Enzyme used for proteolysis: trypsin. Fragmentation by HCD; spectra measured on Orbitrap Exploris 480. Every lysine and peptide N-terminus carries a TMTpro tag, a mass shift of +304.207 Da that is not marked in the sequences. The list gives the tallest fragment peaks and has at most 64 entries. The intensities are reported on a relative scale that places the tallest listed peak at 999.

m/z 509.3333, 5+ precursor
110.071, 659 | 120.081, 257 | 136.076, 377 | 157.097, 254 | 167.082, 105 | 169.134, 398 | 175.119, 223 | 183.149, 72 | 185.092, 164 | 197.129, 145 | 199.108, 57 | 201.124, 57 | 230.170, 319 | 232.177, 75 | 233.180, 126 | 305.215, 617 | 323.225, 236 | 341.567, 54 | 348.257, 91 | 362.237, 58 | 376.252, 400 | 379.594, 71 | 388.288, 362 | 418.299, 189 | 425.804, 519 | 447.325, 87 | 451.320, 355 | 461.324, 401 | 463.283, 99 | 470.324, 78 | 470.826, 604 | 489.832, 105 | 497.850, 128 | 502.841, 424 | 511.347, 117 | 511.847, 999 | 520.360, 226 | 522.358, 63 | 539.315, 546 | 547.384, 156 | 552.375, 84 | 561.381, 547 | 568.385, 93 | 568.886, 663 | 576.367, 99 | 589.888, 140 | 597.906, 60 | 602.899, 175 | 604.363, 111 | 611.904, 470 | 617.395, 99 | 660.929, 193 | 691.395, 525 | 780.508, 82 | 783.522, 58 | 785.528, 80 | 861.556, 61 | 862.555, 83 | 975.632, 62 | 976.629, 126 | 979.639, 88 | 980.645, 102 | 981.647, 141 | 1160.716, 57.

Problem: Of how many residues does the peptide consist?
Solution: Number of residues: 13.

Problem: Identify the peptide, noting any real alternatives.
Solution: LKATVTPSPVKGK
Est. probability: 99%

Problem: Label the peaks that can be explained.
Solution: 157.097 is PS-CO internal, 167.082 is PS-H2O internal, 169.134 is PV-CO internal, 185.092 is PS internal, 197.129 is PV internal, 199.108 is TP internal, 201.124 is TV internal, 305.215 is cleaved tag, 379.594 is y5(3+), 418.299 is b1, 425.804 is b2(2+), 451.320 is y1, 461.324 is b3(2+), 470.826 is y3(2+), 502.841 is b4-H2O(2+), 511.847 is b4(2+), 520.360 is y4(2+), 552.375 is b5-H2O(2+), 561.381 is b5(2+), 568.886 is y5(2+), 602.899 is b6-H2O(2+), 611.904 is b6(2+), 660.929 is y7(2+)

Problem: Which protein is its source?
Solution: Nuclear ubiquitous casein and cyclin-dependent kinase substrate 1 (NUCKS1, Q9H1E3), residues 174 to 186.